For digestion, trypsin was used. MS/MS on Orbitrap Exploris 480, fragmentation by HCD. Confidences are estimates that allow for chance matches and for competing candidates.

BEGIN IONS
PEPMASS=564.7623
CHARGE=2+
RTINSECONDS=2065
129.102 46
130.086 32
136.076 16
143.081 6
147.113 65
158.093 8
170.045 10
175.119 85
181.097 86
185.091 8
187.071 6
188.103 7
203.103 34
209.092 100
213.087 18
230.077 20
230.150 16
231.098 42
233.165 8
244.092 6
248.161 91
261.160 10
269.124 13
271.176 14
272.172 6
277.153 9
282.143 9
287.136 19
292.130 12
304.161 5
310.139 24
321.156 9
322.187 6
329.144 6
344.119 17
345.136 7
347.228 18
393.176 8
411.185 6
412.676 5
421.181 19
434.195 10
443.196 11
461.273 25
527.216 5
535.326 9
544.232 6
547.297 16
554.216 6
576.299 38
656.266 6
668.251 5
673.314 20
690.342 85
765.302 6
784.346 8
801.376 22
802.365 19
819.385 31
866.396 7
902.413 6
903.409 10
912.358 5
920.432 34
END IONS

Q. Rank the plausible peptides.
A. (-17.03)-QPTENDNVTK - 99%

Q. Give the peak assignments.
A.
* 129.102 = y1-18
* 130.086 = y1-17
* 147.113 = y1
* 181.097 = a2
* 203.103 = internal TE-28
* 209.092 = b2
* 213.087 = internal TE-18
* 230.077 = internal ND
* 230.150 = y2-18
* 231.098 = internal TE
* 244.092 = internal EN
* 248.161 = y2
* 282.143 = a3
* 292.130 = b3-18
* 310.139 = b3
* 329.144 = internal DNV
* 344.119 = internal NDN
* 347.228 = y3
* 461.273 = y4
* 576.299 = y5
* 668.251 = b6
* 673.314 = y6-17
* 690.342 = y6
* 801.376 = y7-18
* 802.365 = y7-17
* 819.385 = y7
* 903.409 = y8-17
* 920.432 = y8

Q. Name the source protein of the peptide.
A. Egg protein 80 (E5EVW0), residues 457 to 466; it is shared, with other genes numbering 1.

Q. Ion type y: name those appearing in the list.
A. y1, y2, y3, y4, y5, y6, y7 and y8.

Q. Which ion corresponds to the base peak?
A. m/z 209.092 is identified as b2, representing the first 2 residues (QP), charge 1+.

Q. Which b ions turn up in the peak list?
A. b2, b3 and b6.